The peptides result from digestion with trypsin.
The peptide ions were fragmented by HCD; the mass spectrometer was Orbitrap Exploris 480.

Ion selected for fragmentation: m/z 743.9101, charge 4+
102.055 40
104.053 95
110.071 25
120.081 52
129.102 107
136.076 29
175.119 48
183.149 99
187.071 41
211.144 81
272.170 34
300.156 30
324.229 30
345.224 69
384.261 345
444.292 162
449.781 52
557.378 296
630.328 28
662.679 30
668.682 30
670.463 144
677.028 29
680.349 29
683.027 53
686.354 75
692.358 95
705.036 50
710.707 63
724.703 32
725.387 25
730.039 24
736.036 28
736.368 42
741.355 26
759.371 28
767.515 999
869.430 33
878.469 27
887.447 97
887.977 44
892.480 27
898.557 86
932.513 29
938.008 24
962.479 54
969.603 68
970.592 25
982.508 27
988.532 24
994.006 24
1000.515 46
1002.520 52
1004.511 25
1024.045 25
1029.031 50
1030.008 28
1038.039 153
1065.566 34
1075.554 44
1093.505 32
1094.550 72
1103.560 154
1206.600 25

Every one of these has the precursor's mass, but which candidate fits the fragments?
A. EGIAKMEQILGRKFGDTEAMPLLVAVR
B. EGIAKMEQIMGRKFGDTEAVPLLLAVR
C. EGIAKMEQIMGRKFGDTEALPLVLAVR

Option: A; peptide: EGIAKMEQILGRKFGDTEAMPLLVAVR.

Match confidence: 99%
Matched peaks: {"102.055": "a1", "104.053": "imm. M", "120.081": "imm. F", "175.119": "y1", "183.149": "internal-PL-CO", "187.071": "b2", "211.144": "internal-PL", "300.156": "b3", "324.229": "internal-PLL", "345.224": "y3", "384.261": "y7^2", "444.292": "y4", "449.781": "y8^2", "557.378": "y5", "630.328": "b6", "668.682": "b18^3", "670.463": "y6", "692.358": "b19^3", "736.036": "b20^3", "736.368": "b20^3+i", "741.355": "b7-H2O", "759.371": "b7", "767.515": "y7", "869.430": "b8-H2O", "878.469": "b16-H2O^2", "898.557": "y8", "969.603": "y9", "982.508": "b9-H2O", "994.006": "b18-NH3^2", "1000.515": "b9", "1002.520": "b18^2", "1029.031": "b19-H2O^2", "1038.039": "b19^2", "1094.550": "b20-H2O^2", "1103.560": "b20^2"}